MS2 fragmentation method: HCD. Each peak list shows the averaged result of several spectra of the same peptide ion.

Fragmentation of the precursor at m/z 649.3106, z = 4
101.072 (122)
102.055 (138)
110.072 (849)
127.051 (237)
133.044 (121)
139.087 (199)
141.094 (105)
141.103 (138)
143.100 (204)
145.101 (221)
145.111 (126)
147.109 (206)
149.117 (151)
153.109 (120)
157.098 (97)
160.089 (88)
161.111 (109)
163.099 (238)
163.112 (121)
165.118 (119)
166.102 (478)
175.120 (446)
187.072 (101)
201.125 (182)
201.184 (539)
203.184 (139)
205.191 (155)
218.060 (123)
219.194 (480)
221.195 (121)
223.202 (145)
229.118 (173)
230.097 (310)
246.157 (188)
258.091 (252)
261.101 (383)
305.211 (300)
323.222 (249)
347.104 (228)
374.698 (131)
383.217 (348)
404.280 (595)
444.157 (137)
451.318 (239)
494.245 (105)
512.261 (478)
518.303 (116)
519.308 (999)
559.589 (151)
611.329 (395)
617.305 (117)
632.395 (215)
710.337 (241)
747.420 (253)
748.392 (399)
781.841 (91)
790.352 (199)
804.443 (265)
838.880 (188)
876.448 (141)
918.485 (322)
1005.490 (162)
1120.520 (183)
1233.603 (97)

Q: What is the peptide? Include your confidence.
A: (itraq8)-VDLDGNPC(cam)GELDEQHVEHAR
Match confidence: very high

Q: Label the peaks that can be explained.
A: 101.072 is Imm-Q, 102.055 is Imm-E, 110.072 is Imm-H, 133.044 is Imm-C(cam), 175.120 is y(1), 187.072 is int(GE), 201.125 is int(DL-CO), 218.060 is int(C(cam)G), 229.118 is int(DL), 230.097 is int(PC(cam)-CO), 246.157 is y(2), 258.091 is int(PC(cam)), 305.211 is cleaved tag, 347.104 is int(C(cam)GE), 374.698 is y(6)(2+), 383.217 is y(3), 404.280 is b(1), 444.157 is int(PC(cam)GE), 494.245 is y(4)-H2O, 512.261 is y(4), 519.308 is b(2), 559.589 is y(14)(3+), 611.329 is y(5), 617.305 is y(10)(2+), 632.395 is b(3), 710.337 is y(12)(2+), 747.420 is b(4), 748.392 is y(6), 781.841 is y(13)-NH3(2+), 790.352 is y(13)(2+), 804.443 is b(5), 838.880 is y(14)(2+), 876.448 is y(7), 918.485 is b(6), 1005.490 is y(8), 1120.520 is y(9), 1233.603 is y(10)

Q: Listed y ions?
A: y1, y2, y3, y4, y5, y6, y7, y8, y9, y10, y12, y13 and y14.

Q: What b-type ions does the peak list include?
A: b1, b2, b3, b4, b5 and b6.

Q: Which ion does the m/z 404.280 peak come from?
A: That's b(1) at m/z 404.280, in other words the first residue (V), charge 1+.

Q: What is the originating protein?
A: RNA chaperone ProQ (proQ, P45577), residues 81 to 100.